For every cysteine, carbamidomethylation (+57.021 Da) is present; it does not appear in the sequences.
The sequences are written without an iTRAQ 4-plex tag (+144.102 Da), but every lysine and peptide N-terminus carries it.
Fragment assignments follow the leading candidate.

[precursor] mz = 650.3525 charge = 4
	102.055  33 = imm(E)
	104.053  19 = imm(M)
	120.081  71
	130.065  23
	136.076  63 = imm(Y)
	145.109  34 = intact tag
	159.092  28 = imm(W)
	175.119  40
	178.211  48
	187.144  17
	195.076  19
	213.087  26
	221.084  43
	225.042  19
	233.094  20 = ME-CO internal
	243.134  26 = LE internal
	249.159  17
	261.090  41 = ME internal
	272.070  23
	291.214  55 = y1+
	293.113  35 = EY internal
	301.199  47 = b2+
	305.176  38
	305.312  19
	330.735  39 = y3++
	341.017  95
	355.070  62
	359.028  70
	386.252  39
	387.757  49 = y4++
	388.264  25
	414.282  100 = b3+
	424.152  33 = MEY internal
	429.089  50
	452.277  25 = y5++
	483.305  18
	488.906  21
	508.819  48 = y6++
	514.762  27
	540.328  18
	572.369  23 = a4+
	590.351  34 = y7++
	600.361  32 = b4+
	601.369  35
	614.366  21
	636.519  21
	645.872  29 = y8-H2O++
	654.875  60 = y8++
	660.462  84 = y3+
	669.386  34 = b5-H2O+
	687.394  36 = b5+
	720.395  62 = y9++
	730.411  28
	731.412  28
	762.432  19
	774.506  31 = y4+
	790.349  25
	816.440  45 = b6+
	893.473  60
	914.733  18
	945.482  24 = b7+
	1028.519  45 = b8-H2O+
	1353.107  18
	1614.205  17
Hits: {"GVIWSEETLMEYLENPKK": "confident"}
PTMs: only the fixed ones
Elemental formula: C110[13C]9H188N25[15N]3O34S
Monoisotopic mass: 2597.3776 Da
Share of listed intensity explained: 52%
Source protein: Cytochrome c, testis-specific (Cyct, P00015)

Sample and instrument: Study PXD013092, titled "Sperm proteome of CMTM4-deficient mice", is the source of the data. Species sampled: Mus musculus. Digested with trypsin. Instrument = Q Exactive.